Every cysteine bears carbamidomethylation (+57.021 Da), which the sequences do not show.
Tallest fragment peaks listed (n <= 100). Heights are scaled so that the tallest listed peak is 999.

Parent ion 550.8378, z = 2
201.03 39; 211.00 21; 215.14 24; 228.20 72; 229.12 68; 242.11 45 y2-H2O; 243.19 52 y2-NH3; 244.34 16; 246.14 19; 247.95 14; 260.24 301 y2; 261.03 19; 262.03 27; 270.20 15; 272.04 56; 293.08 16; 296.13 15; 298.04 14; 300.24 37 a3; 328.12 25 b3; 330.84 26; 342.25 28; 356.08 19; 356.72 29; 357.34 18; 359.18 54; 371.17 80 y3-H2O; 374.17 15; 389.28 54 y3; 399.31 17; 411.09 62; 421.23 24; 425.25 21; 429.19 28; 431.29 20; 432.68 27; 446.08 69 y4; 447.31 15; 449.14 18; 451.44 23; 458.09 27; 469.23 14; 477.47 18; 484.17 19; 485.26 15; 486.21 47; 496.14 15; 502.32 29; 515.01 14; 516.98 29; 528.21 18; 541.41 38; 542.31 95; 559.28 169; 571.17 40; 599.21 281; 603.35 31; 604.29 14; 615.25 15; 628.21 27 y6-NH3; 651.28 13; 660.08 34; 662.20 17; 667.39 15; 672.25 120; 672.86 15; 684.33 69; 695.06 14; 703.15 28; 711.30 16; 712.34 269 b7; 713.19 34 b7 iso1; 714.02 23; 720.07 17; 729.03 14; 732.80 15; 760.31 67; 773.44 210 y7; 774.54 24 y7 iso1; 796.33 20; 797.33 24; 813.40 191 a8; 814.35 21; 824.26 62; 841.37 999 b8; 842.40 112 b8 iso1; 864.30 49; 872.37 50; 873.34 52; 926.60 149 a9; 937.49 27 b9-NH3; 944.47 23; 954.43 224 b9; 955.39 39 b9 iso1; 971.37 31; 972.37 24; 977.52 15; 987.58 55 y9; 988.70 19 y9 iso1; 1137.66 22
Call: LLTKQAGEIK - 0.80
Measured neutral mass: 1099.661 Da

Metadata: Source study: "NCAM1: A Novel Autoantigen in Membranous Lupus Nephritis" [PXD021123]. Source organism: Homo sapiens. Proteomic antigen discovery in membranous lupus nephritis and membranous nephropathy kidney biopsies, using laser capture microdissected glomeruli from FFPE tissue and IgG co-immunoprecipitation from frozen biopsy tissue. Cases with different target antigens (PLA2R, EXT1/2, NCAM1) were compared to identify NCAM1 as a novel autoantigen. The protein sample was treated with trypsin for digestion. Spectrometer: Orbitrap Fusion Lumos. Fragment m/z values are accurate only to about 0.5.